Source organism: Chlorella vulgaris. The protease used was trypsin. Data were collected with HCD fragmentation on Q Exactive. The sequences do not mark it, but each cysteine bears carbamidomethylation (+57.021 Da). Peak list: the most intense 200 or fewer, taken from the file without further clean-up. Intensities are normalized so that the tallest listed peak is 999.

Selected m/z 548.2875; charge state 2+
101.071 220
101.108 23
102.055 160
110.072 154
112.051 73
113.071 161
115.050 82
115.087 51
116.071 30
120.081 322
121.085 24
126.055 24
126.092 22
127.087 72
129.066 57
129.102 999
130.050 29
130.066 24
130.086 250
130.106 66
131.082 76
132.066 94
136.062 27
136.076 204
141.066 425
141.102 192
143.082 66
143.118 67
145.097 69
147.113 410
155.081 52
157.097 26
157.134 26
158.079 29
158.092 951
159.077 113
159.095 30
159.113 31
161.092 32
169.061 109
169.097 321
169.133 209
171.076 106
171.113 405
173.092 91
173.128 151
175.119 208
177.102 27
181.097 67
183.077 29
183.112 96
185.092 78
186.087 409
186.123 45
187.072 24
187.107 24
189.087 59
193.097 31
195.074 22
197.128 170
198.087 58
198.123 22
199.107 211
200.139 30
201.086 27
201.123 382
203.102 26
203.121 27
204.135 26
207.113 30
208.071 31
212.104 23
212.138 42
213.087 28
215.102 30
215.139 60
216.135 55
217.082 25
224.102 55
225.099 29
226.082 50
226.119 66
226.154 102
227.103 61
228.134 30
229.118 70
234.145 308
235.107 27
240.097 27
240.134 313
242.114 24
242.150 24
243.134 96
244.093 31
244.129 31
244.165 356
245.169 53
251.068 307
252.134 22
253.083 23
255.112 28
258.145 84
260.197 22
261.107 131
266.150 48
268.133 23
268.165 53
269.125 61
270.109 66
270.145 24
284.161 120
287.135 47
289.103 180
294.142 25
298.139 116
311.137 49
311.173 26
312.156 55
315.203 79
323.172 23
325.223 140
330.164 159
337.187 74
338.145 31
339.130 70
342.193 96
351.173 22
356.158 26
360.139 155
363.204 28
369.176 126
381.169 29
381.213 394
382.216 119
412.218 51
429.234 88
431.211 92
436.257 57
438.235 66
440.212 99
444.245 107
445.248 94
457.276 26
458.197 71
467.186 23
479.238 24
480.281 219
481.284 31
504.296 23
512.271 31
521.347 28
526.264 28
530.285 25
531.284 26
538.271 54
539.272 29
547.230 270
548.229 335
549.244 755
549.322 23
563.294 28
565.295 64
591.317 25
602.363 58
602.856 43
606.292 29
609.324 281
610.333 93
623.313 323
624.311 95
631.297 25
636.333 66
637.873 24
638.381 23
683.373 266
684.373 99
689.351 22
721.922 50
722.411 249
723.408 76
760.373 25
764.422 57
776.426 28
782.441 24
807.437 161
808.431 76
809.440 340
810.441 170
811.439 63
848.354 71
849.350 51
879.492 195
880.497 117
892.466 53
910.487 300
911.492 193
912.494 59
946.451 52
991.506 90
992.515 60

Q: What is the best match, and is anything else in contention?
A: NATSIEVFSK (confidence 0.99)

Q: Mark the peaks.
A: 147.113: y1 | 234.145: y2 | 381.213: y3 | 480.281: y4 | 609.324: y5 | 722.411: y6 | 809.440: y7 | 910.487: y8 | 186.087: b2 | 287.135: b3 | 129.102: y1-H2O | 130.086: y1-NH3 | 216.135: y2-H2O | 363.204: y3-H2O | 591.317: y5-H2O | 169.061: b2-NH3 | 269.125: b3-H2O | 270.109: b3-NH3 | 356.158: b4-H2O | 158.092: a2 | 312.156: int SIE-H2O | 330.164: int SIE | 429.234: int SIEV | 431.211: int TSIE | 101.108: Imm-K | 102.055: Imm-E | 120.081: Imm-F | 121.085: Imm-F iso1 | 159.095: a2 iso1 | 382.216: y3 iso1 | 481.284: y4 iso1 | 610.333: y5 iso1 | 723.408: y6 iso1 | 810.441: y7 iso1 | 811.439: y7 iso2 | 911.492: y8 iso1 | 912.494: y8 iso2

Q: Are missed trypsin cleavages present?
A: Missed sites: 0.

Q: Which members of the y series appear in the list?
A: y1, y2, y3, y4, y5, y6, y7 and y8.

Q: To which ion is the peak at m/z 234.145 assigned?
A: The signal at m/z 234.145 is annotated y2: the last 2 residues (SK), charge 1+.